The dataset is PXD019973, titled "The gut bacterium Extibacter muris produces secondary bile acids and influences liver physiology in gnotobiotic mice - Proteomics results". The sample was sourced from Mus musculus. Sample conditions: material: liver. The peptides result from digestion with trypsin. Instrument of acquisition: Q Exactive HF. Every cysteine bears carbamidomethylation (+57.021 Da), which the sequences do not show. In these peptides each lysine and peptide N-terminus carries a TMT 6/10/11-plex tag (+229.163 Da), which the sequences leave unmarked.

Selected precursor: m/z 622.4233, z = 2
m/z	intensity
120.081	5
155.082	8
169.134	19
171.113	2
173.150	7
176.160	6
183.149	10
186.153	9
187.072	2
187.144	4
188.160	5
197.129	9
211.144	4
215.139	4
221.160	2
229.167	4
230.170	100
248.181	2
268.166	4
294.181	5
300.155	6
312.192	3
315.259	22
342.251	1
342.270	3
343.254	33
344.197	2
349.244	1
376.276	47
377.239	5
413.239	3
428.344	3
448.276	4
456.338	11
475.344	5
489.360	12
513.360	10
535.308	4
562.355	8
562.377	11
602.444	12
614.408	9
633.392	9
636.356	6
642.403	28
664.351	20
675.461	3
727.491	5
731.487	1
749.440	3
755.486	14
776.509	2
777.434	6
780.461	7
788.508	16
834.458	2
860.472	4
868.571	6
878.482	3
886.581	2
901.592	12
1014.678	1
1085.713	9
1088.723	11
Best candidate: LLGELLK
Match confidence: 0.70
Could also be: IIGELLK (prob. 0.25)
Precursor neutral mass: 1242.832 Da
What each peak is, assuming the first: 376.276 (y1), 489.360 (y2), 602.444 (y3), 731.487 (y4), 788.508 (y5), 901.592 (y6), 343.254 (b1), 456.338 (b2), 513.360 (b3), 642.403 (b4), 755.486 (b5), 868.571 (b6), 315.259 (a1), 428.344 (a2), 614.408 (a4), 727.491 (a5), 300.155 (internal LGE), 413.239 (internal LGEL), 230.170 (tag ion)
Likely co-fragmented peptide: FASEITPITISVK, charge 3, m/z 622.05; its peaks: 448.276 (b2), 475.344 (y2), 535.308 (b3), 562.377 (y3), 664.351 (b4), 675.461 (y4), 776.509 (y5), 777.434 (b5), 878.482 (b6)